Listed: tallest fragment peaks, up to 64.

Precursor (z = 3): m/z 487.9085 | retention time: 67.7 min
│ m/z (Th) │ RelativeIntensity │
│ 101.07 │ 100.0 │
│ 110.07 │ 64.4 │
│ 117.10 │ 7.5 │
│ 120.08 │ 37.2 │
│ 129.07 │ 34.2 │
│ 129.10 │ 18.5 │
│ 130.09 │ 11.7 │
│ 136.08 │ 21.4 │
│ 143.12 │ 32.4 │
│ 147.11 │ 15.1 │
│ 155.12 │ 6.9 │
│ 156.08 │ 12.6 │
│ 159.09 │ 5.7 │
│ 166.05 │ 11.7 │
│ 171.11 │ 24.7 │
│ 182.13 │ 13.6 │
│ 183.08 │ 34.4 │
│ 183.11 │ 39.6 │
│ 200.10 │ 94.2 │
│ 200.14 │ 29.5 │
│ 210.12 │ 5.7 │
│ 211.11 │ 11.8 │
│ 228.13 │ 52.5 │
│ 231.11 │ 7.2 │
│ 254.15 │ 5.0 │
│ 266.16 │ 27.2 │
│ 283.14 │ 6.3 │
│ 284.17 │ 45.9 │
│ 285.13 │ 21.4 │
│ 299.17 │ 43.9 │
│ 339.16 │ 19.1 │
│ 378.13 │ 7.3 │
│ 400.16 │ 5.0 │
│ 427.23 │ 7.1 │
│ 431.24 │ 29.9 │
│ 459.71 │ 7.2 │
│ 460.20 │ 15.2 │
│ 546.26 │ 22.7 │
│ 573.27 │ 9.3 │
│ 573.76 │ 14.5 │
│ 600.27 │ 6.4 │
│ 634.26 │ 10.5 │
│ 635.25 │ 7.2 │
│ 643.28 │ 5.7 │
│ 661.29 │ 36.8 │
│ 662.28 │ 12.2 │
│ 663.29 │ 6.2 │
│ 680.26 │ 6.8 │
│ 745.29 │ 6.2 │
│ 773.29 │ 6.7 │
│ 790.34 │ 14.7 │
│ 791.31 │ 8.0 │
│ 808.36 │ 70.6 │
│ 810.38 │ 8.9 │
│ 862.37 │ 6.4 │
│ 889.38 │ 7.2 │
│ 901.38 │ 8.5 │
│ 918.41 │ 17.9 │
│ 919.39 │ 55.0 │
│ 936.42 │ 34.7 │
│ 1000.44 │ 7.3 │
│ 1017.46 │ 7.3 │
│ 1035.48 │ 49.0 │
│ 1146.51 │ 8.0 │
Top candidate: GAVAQVQFDDFHK
Estimated probability: 99%
Modifications: none; Theoretical neutral mass: 1460.7048 Da; Bond coverage: 11 of 12; Order not fixed by the main ion series: G1-A2
Peak identities:
101.07 a2
110.07 Imm-H
120.08 Imm-F
129.07 b2
129.10 y1-H2O
130.09 y1-NH3
143.12 int(AV-CO)
147.11 y1
171.11 int(AV)
200.10 int(AQ)
200.14 a3
210.12 b3-H2O
228.13 b3
266.16 y2-H2O
284.17 y2
285.13 int(FH)
299.17 b4
378.13 int(FDD)
400.16 int(DFH)
427.23 b5
431.24 y3
459.71 y7-H2O 2+
460.20 y7-NH3 2+
546.26 y4
573.27 y9-H2O 2+
573.76 y9-NH3 2+
643.28 y5-H2O
661.29 y5
808.36 y6
918.41 y7-H2O
919.39 y7-NH3
936.42 y7
1035.48 y8
1146.51 y9-NH3

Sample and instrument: Sampled organism(s): Mytilus edulis. Recorded for this sample: material: digestive gland mitochondria; extract: phosphoprotein enrichment; treatment: normoxic control. The digest was prepared with trypsin. Analysis was carried out on Q Exactive.